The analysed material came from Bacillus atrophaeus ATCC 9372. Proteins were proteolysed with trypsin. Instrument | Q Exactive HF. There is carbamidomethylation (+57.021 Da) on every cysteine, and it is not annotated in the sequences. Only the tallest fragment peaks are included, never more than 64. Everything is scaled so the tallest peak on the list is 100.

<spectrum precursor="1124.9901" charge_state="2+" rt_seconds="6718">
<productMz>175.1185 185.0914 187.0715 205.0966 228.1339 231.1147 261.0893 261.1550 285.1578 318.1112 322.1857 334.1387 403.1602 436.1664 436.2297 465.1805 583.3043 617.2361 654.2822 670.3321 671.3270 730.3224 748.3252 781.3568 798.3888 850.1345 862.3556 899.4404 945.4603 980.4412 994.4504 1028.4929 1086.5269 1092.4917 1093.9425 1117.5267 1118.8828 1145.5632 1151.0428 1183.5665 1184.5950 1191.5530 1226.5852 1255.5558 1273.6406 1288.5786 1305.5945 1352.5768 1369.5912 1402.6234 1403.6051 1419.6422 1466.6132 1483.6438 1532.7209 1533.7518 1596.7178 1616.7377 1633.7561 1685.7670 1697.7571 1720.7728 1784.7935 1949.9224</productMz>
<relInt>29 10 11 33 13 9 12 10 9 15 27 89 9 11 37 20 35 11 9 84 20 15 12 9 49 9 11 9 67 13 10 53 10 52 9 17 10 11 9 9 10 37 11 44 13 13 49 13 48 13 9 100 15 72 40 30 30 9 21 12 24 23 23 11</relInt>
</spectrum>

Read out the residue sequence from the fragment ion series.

With a charge of 2+, the precursor at m/z 1124.9901 amounts to 2247.966 Da as a neutral molecule.

y ladder (C-terminus first), start = water + proton (19.018):
y1 175.1185: +156.1007 = R
y2 322.1857: +147.0672 = F
y3 436.2297: +114.0440 = N
y4 583.3043: +147.0746 = F
y5 670.3321: +87.0278 = S
y6 798.3888: +128.0567 = Q
y7 945.4603: +147.0715 = F
y8 1092.4917: +147.0314 = M(+15.99)
y9 1255.5558: +163.0641 = Y
y10 1369.5912: +114.0354 = N
y11 1483.6438: +114.0526 = N
y12 1596.7178: +113.0740 = L/I
y13 1697.7571: +101.0393 = T
y14 1784.7935: +87.0364 = S
Spacing between the final y ion and MH+: 464.18 = a stretch that the mass alone does not identify

The b-ion series, read from the N-terminus, with a start of 1.007 (one proton):
b2 205.0966: +204.0893 = possibly F + G
b3 334.1387: +129.0421 = E
b4 465.1805: +131.0418 = M

What the steps support is [204.0893]EMSTLNNYM(+15.99)FQSFNFR; they leave the rest open. Read L as L or I.

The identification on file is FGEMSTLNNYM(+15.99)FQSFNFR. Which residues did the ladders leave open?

- FG: calculated 204.090, observed 204.0893
Peptide mass: 2247.972 Da (calculated).

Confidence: 99%
Ions assigned:
y1 +R: 175.1185
y2 +F: 322.1857
y3 +N: 436.2297
y4 +F: 583.3043
y5 +S: 670.3321
y6 +Q: 798.3888
y7 +F: 945.4603
y8 +M(+15.99): 1092.4917
y9 +Y: 1255.5558
y10 +N: 1369.5912
y11 +N: 1483.6438
y12 +L: 1596.7178
y13 +T: 1697.7571
y14 +S: 1784.7935
b2 +FG: 205.0966
b3 +E: 334.1387
b4 +M: 465.1805
y6-NH3: 781.3568
y8-CH4SO: 1028.4929
y9-CH4SO: 1191.5530
y10-CH4SO: 1305.5945
y10-NH3: 1352.5768
y11-CH4SO: 1419.6422
y11-NH3: 1466.6132
y12-CH4SO: 1532.7209
b7-H2O: 748.3252
int GE: 187.0715
int LN: 228.1339
int EM: 261.0893
int GEM: 318.1112